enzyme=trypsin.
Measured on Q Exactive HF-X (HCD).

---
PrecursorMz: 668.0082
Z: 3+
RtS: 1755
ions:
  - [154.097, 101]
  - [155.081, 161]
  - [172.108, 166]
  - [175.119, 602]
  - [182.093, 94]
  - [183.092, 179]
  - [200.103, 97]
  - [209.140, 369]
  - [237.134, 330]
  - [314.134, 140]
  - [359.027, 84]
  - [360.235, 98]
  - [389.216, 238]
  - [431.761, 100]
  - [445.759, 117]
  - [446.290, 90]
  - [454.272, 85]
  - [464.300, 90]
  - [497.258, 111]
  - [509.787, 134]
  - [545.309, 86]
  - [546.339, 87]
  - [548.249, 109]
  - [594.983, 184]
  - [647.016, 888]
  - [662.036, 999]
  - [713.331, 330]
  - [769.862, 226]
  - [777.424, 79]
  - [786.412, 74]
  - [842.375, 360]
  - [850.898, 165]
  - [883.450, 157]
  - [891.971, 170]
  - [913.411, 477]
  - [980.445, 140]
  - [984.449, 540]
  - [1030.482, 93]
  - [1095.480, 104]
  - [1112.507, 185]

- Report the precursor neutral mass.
  2001.003 Da, i.e. (m/z − 1.00728) × 3.

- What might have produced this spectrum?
  HVKVPTDIQAAESENHAR 99%

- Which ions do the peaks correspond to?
  175.119 y(1)
497.258 y(4)
713.331 y(6)
842.375 y(7)
913.411 y(8)
984.449 y(9)
1112.507 y(10)
769.862 y(14)^2
883.450 y(16)^2
237.134 b(2)
464.300 b(4)
777.424 b(7)
389.216 b(7)^2
445.759 b(8)^2
509.787 b(9)^2
545.309 b(10)^2
1095.480 y(10)-NH3
548.249 y(10)-NH3^2
446.290 b(4)-H2O
209.140 a(2)
172.108 int(QA-CO)
200.103 int(QA)
314.134 int(PTD)

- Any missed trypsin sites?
  Missed cleavage count: 1; located after K3.

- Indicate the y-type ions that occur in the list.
  y1, y4, y6, y7, y8, y9, y10, y14 and y16.